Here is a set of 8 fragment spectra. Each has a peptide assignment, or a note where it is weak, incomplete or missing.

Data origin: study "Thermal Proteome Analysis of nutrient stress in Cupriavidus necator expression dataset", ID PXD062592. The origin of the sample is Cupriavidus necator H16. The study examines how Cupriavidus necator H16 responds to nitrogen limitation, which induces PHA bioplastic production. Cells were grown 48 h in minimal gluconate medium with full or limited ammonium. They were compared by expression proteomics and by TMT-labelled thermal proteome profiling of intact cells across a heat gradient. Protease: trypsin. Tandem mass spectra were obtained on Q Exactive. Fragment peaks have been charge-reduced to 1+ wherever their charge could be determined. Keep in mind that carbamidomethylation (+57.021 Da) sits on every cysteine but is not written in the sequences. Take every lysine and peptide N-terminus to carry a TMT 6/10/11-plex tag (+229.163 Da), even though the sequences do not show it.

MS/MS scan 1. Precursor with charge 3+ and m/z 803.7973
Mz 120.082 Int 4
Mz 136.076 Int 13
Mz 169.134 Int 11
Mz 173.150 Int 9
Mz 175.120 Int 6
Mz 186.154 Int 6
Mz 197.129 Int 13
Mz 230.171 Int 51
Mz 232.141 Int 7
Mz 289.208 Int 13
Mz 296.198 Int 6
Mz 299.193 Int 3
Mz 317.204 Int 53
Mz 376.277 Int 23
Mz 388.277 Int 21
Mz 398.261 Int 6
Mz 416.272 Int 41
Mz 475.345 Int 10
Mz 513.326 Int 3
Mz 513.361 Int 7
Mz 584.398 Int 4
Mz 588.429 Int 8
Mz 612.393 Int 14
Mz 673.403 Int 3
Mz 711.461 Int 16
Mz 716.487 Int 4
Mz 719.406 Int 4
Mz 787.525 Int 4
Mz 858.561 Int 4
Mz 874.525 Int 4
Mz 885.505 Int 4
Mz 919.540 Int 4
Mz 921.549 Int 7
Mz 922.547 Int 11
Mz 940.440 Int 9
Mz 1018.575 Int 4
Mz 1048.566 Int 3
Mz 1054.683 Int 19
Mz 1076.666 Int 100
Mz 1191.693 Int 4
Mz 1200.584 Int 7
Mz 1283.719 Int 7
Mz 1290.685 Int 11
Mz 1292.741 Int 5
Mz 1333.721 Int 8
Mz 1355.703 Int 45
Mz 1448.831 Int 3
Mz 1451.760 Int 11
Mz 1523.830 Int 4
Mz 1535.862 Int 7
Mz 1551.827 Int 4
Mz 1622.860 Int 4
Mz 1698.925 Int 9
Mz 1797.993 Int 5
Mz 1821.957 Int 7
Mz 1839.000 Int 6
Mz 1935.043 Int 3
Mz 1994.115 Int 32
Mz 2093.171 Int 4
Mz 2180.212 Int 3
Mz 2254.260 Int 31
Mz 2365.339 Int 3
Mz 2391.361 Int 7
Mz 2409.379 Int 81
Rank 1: SVPVVYSGVTDPVAAQLVK, carrying a sodium ion in place of a proton (+21.982 Da) at an undetermined site - 0.90
Protein's organism: Cupriavidus necator
Interpreted peaks: p = 2409.379, b1 = 317.204, intact tag = 230.171, b11 = 1355.703, b2 = 416.272, y17 = 1994.115, y1 = 376.277, a2 = 388.277, y8 = 1054.683, b5 = 711.461, b4 = 612.393, a1 = 289.208, internal-VP = 197.129, imm Y = 136.076, internal-VP-CO = 169.134, y2 = 475.345, y14 = 1698.925, y3 = 588.429, b16 = 1821.957, y13 = 1535.862, internal-VPV = 296.198, b2-H2O = 398.261, y15 = 1797.993, y10 = 1292.741, y5 = 787.525, b6 = 874.525, a13 = 1523.830, y6 = 858.561, b14 = 1622.860, b8 = 1018.575, y18 = 2093.171, b13 = 1551.827, y9 = 1191.693, a4 = 584.398, y4 = 716.487, y12 = 1448.831, b3 = 513.326, b17 = 1935.043

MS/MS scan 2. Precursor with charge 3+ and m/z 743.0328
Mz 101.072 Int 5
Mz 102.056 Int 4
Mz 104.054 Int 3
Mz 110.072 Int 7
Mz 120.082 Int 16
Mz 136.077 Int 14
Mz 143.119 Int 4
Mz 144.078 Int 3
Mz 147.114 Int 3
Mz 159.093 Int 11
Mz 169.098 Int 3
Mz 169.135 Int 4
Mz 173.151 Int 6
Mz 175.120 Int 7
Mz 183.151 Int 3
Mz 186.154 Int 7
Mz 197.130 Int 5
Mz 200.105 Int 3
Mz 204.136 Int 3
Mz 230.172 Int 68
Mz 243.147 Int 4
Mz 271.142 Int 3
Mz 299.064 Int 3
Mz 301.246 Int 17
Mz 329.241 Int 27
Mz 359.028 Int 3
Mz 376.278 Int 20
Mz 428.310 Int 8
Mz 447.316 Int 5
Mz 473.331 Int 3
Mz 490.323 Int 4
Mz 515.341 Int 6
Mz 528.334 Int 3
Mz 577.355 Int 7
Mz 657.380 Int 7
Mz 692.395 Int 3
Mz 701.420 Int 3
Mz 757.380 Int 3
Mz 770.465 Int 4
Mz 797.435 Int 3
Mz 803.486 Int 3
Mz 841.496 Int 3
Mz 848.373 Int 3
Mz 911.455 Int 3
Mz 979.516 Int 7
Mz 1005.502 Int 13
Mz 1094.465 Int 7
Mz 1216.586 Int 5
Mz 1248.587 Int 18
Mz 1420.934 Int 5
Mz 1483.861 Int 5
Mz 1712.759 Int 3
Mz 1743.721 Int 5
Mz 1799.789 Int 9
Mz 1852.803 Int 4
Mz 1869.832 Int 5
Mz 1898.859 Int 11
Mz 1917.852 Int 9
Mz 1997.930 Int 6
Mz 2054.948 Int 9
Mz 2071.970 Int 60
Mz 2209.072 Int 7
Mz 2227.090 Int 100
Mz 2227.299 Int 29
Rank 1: VVSWYDNEWGYSNK plus a sodium ion in place of a proton (+21.982 Da), site not determined - 0.90
Protein's organism: Cupriavidus necator
Interpreted peaks: p = 2227.090, intact tag = 230.172, b1 = 329.241, y1 = 376.278, y8 = 1248.587, a1 = 301.246, imm Y = 136.077, imm W = 159.093, y13 = 1898.859, y12 = 1799.789, b2 = 428.310, b6 = 979.516, y3 = 577.355, b3 = 515.341, y2 = 490.323, y5 = 797.435, y11 = 1712.759, y11-NH3++ = 848.373, b4 = 701.420

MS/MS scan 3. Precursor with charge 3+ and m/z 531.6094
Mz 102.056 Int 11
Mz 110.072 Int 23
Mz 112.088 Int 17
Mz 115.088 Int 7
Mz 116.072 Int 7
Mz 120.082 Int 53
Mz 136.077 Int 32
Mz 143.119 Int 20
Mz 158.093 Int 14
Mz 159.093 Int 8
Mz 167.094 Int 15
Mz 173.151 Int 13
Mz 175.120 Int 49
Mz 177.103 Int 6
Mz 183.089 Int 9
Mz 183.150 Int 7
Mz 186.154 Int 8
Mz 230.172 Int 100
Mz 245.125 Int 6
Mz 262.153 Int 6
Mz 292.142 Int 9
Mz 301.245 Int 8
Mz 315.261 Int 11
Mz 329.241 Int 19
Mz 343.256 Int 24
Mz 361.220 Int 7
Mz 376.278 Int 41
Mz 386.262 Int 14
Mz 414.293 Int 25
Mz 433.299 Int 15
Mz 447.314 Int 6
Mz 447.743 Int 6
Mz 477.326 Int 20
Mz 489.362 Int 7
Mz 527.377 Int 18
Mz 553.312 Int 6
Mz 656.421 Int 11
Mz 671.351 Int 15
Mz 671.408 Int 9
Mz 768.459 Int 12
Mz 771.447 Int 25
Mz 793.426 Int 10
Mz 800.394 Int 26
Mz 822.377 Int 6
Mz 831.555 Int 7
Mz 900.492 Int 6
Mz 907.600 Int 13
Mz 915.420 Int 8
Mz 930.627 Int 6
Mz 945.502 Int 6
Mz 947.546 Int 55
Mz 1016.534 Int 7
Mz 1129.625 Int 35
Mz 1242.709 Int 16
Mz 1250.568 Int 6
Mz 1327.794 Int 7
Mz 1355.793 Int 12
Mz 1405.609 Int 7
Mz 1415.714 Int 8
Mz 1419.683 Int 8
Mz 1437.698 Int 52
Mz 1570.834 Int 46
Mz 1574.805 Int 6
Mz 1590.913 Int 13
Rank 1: IALEDEYFVSR + a sodium ion in place of a proton (+21.982 Da) (site open) - 0.90
Protein's organism: Cupriavidus necator
Interpreted peaks: intact tag = 230.172, imm F = 120.082, y1 = 175.120, imm Y = 136.077, y6 = 800.394, b2 = 414.293, b1 = 343.256, b3 = 527.377, imm R-NH3 = 112.088, y5 = 671.351, y1-NH3 = 158.093, a1 = 315.261, imm E = 102.056, b5 = 793.426, y7 = 915.420, y3 = 361.220, y10 = 1250.568, y2-NH3 = 245.125, y2 = 262.153

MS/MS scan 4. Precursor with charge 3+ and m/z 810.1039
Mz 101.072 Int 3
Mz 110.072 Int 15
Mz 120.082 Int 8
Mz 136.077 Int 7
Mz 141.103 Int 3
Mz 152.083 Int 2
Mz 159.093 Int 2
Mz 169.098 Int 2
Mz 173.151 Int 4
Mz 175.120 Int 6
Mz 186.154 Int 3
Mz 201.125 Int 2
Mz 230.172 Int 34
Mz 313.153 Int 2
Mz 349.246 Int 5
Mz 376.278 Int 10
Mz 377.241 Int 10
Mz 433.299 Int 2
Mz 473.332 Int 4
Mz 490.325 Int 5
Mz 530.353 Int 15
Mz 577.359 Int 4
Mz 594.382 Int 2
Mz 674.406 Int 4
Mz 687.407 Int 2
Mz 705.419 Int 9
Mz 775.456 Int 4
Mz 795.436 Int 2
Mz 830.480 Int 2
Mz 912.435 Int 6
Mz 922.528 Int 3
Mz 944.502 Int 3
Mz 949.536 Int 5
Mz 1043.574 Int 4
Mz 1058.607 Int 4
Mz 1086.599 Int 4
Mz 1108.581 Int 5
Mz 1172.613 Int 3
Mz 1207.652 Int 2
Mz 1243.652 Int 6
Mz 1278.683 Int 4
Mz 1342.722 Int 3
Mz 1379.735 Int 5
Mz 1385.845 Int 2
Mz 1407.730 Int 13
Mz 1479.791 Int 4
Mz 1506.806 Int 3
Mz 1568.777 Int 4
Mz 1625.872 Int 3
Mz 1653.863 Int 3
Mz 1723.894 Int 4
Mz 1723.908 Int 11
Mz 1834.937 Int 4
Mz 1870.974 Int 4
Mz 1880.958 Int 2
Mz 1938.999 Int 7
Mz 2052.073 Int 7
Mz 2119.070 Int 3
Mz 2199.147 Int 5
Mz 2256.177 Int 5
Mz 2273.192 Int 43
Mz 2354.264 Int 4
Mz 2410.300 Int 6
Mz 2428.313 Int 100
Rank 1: FLSQPFHVAEVFTGSPGK, carrying a sodium ion in place of a proton (+21.982 Da) at an undetermined site - 0.90
Protein's organism: Cupriavidus necator
Interpreted peaks: p = 2428.313, intact tag = 230.172, imm H = 110.072, y3 = 530.353, b10 = 1407.730, y1 = 376.278, b1 = 377.241, b4 = 705.419, imm F = 120.082, y17 = 2052.073, y16 = 1938.999, y10 = 1243.652, b6 = 949.536, a10 = 1379.735, b2 = 490.325, a1 = 349.246, b3 = 577.359, y6 = 775.456, b7 = 1086.599, y5 = 674.406, y14 = 1723.894, y15-NH3 = 1834.937, y12 = 1479.791, a7 = 1058.607, y11 = 1342.722, b12 = 1653.863, y7 = 922.528, y9 = 1172.613, b11 = 1506.806, imm Q = 101.072, a12 = 1625.872, internal-SQP = 313.153, y2 = 433.299, b15-H2O = 1880.958, b4-H2O = 687.407

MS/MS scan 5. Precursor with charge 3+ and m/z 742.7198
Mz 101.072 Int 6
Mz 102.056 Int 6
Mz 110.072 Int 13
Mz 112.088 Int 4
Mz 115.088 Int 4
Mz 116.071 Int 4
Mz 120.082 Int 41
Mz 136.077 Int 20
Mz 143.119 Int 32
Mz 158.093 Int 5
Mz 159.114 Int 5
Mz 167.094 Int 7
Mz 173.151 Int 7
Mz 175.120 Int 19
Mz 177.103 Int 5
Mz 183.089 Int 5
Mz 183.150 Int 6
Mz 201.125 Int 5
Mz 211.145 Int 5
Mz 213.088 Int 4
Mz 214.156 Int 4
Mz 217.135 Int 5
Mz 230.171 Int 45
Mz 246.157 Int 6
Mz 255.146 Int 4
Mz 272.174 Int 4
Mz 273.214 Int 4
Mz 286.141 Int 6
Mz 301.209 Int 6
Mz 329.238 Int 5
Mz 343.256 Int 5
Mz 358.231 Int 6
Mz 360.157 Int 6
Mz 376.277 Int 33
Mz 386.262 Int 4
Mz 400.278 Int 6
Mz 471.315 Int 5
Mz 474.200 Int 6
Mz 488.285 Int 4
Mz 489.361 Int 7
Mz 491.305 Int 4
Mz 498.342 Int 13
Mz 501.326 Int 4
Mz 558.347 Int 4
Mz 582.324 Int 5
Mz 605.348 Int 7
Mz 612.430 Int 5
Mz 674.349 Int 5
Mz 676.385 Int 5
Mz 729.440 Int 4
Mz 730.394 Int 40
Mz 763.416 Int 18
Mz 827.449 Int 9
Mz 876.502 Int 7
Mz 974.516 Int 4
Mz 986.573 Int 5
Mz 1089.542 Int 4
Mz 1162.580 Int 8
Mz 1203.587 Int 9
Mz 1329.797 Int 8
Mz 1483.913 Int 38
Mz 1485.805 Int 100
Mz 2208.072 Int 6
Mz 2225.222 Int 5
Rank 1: QLSGDPFN(+0.98)NFISANDK - 0.85 / QLSGDPFNN(+0.98)FISANDK - 0.10
Theoretical neutral mass: 2225.1370 Da
Protein's organism: Cupriavidus necator
Residues the ladder does not order: G4-D5
Interpreted peaks under the best match: intact tag = 230.171, imm F = 120.082, b5 = 730.394, y1 = 376.277, y5 = 763.416, b9 = 1203.587, b6 = 827.449, y3 = 605.348, y6 = 876.502, imm Q = 101.072, internal-PFN(+0.98)N = 474.200, y2++ = 246.157, b1 = 358.231, internal-DPF = 360.157, b2 = 471.315, y4 = 676.385, b3 = 558.347, y2 = 491.305, b8 = 1089.542, b7 = 974.516

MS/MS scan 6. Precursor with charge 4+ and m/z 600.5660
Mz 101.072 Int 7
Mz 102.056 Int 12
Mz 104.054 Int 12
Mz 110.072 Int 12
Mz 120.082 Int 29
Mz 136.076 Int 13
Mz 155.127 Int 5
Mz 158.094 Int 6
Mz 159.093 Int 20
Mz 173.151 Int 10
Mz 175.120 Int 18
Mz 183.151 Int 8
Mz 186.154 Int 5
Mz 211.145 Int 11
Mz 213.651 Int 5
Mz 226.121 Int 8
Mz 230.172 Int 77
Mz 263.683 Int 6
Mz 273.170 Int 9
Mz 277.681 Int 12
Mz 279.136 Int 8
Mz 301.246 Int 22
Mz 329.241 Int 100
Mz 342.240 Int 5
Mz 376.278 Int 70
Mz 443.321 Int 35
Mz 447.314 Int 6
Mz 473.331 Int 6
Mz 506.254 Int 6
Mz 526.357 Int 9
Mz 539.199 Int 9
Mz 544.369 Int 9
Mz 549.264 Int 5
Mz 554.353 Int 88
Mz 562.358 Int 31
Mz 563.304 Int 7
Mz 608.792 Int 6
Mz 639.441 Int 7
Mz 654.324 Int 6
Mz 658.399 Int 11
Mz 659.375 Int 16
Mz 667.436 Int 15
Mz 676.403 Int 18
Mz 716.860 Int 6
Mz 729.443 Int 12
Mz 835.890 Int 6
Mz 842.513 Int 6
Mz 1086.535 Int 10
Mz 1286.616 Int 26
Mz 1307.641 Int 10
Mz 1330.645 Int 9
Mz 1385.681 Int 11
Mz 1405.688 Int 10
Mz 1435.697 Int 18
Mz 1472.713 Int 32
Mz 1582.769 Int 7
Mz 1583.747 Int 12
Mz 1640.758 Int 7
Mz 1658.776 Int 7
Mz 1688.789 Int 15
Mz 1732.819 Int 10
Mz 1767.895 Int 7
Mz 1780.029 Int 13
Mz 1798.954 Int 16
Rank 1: VPQLSESVAEATMLNWK, carrying a potassium ion in place of a proton (+37.956 Da) at an undetermined site - 0.90
Protein's organism: Cupriavidus necator
Interpreted peaks: b1 = 329.241, b3 = 554.353, intact tag = 230.172, y1 = 376.278, y2 = 562.358, a1 = 301.246, imm W = 159.093, y3 = 676.403, y3-NH3 = 659.375, b4 = 667.436, imm M = 104.054, imm E = 102.056, y13 = 1732.819, b10 = 1307.641, y9 = 1330.645, y2-NH3++ = 273.170, a3 = 526.357, internal-PQ = 226.121, imm Q = 101.072, a4 = 639.441

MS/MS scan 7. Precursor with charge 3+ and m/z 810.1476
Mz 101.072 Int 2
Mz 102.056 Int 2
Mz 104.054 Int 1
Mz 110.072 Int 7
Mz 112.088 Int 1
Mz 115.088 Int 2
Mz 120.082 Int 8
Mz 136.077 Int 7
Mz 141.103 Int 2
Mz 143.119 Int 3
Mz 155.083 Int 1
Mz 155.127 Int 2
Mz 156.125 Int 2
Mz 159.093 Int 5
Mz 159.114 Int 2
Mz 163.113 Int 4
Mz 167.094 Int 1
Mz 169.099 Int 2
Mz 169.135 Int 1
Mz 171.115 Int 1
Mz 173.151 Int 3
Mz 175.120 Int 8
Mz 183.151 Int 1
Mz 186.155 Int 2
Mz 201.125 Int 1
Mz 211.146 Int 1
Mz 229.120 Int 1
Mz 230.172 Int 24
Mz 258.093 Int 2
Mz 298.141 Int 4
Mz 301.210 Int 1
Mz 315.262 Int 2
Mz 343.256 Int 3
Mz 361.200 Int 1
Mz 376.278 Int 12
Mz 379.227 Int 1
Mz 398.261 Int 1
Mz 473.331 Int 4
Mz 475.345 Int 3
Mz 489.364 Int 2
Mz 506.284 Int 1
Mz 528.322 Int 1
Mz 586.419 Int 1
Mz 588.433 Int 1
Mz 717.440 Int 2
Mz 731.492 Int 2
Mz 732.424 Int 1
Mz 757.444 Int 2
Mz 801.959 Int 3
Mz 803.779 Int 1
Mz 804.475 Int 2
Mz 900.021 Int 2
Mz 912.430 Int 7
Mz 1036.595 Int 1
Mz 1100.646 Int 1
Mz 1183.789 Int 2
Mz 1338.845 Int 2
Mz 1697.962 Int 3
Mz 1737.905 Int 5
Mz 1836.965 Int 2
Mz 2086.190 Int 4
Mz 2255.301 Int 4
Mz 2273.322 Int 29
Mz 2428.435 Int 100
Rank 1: LSSLSPFELKDELIK with a sodium ion in place of a proton (+21.982 Da); the site is not settled - 0.40
Interpreted peaks: p = 2428.435, intact tag = 230.172, y1 = 376.278, imm F = 120.082, y14 = 2086.190, b11 = 1697.962, b1 = 343.256, imm E = 102.056, p-NH3+++ = 804.475, y7 = 1338.845, y2 = 489.364, a1 = 315.262, y4 = 731.492, b5 = 717.440, y11++ = 900.021

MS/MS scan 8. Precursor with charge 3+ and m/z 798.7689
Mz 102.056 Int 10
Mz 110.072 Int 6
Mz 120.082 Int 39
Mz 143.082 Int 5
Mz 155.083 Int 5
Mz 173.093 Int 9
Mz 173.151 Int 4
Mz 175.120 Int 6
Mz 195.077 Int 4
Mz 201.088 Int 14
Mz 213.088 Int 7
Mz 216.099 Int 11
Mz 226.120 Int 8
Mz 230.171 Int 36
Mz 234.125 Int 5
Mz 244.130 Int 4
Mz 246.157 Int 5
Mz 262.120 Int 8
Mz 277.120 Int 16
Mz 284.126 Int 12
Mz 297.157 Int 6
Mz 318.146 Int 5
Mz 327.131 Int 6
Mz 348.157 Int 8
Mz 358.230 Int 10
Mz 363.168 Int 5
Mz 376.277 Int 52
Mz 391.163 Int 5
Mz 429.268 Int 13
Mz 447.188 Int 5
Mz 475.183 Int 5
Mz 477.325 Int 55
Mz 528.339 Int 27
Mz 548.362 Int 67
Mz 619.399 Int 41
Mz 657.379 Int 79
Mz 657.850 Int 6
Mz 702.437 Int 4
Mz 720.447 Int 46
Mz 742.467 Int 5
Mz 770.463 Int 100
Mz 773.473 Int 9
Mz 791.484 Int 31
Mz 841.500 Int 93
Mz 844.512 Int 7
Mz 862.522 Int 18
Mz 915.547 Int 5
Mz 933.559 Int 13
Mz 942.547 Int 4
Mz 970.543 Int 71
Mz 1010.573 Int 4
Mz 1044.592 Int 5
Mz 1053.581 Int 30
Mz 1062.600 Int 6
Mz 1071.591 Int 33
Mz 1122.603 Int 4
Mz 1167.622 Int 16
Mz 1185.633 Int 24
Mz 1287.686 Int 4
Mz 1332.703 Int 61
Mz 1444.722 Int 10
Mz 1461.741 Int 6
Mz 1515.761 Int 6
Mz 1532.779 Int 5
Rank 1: QAVEIAETNFQ(+0.98)AAATAATK - 0.99
Theoretical neutral mass: 2393.2844 Da
Protein's organism: Cupriavidus necator
Residues the ladder does not order: none
Interpreted peaks: b5 = 770.463, b6 = 841.500, b4 = 657.379, b7 = 970.543, y3 = 548.362, b10 = 1332.703, y2 = 477.325, y1 = 376.277, y5 = 720.447, y4 = 619.399, imm F = 120.082, intact tag = 230.171, b8 = 1071.591, y6 = 791.484, b8-H2O = 1053.581, b3 = 528.339, b9 = 1185.633, y7 = 862.522, internal-FQ(+0.98) = 277.120, b9-H2O = 1167.622, internal-AE = 201.088, y8 = 933.559, b2 = 429.268, internal-TN = 216.099, b11-NH3 = 1444.722, imm E = 102.056, b1 = 358.230, y6-H2O = 773.473, internal-AT = 173.093, internal-FQ(+0.98)A = 348.157, internal-NF = 262.120, internal-AAT-H2O = 226.120, y7-H2O = 844.512, b11 = 1461.741, y9 = 1062.600, b12-NH3 = 1515.761, internal-NF-CO = 234.125, internal-NFQ(+0.98) = 391.163, internal-AA = 143.082, b12 = 1532.779, y9-H2O = 1044.592, internal-TNF = 363.168, y8-H2O = 915.547, internal-AT-H2O = 155.083, a5 = 742.467, a7 = 942.547, internal-AAT = 244.130, y5-H2O = 702.437